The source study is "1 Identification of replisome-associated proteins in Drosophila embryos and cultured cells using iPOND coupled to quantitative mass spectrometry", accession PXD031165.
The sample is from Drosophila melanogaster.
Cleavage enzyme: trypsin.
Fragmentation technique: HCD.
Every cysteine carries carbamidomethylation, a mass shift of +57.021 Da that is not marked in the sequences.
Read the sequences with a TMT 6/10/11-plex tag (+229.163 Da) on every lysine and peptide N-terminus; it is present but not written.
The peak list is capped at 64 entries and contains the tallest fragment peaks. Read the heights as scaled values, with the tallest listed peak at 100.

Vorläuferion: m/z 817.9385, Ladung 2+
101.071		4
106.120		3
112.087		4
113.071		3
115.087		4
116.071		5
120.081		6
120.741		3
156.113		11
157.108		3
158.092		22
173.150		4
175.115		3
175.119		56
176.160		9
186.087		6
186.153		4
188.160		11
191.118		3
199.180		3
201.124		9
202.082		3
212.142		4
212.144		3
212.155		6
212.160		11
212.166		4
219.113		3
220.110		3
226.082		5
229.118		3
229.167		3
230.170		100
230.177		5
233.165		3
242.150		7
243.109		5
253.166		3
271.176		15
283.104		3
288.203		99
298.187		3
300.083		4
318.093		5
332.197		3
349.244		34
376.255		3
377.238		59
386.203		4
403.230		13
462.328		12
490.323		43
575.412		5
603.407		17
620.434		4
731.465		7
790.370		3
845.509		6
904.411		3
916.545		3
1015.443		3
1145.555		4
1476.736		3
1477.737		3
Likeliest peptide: FIIQNANSDDLR [0.99]
Modifications: only the fixed ones; Intensity explained: 80%; Backbone bonds with an ion: 9 of 11; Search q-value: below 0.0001; Protein: FI07923p (Karybeta3, Q9VN44); Measured neutral mass: 1633.862 Da
Peak identities:
- 101.07: imm(Q)
- 112.09: imm(R-NH3)
- 120.08: imm(F)
- 157.11: y1-H2O
- 158.09: y1-NH3
- 175.12: y1
- 186.09: int. NA
- 201.12: int. DL-CO
- 202.08: int. NS
- 229.12: int. DL
- 230.17: cleaved tag
- 242.15: int. IQ
- 243.11: int. QN
- 271.18: y2-NH3
- 288.20: y2
- 300.08: int. SDD-H2O
- 318.09: int. SDD
- 349.24: a1
- 377.24: b1
- 386.20: y3-NH3
- 403.23: y3
- 462.33: a2
- 490.32: b2
- 575.41: a3
- 603.41: b3
- 731.47: b4
- 790.37: y7
- 845.51: b5
- 904.41: y8
- 916.55: b6
- 1015.44: y9-NH3
- 1145.56: y10